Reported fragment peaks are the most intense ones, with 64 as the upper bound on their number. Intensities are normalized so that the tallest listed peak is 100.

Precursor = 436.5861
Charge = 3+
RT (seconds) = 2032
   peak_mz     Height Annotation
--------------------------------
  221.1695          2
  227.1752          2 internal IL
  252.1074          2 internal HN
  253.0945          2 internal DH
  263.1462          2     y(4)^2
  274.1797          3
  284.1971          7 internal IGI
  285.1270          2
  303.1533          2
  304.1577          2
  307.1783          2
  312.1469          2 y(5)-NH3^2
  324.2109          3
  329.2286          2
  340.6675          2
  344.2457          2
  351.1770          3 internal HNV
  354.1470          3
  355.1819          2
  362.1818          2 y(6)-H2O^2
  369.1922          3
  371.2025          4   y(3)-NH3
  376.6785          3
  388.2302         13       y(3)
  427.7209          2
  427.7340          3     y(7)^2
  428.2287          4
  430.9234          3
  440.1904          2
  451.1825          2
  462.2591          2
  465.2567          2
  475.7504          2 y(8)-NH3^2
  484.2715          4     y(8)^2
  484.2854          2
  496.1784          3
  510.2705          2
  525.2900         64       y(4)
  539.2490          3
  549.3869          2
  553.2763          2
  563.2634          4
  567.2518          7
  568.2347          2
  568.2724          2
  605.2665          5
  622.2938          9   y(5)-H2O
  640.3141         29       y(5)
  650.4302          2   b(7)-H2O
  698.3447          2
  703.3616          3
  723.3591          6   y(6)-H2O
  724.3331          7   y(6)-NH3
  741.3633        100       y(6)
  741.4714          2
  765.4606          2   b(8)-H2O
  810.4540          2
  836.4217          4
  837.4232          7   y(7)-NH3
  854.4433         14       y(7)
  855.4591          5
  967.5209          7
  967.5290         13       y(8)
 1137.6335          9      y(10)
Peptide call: GIGILITDHNVR (near certain, 99%)
PTMs: none
Chemical formula: C57H98N18O17
Monoisotopic mass: 1306.7357 Da
Error: +0.6 ppm
Share of listed intensity explained: 74%
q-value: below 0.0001
Protein: Lipopolysaccharide export system ATP-binding protein LptB (CCNA_03714, A0A0H3CCX7)
Location: 193-204
Species: Caulobacter vibrioides

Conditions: This sample is of Caulobacter vibrioides NA1000 origin. The study examines how Caulobacter vibrioides delivers copper to its aa3-type and cbb3-type cytochrome c oxidases, including the roles of the FixI ATPase, the PccA chaperone, CtaG and the outer membrane receptor TccA. Label-free proteomics compared whole-cell proteomes of wild type and Cu-trafficking or oxidase mutants, and of cells grown aerobically or microaerobically in PYE medium. Sample details: strain: NA1000; material: whole cells. The peptides come from proteins digested with trypsin. Which instrument? timsTOF Pro.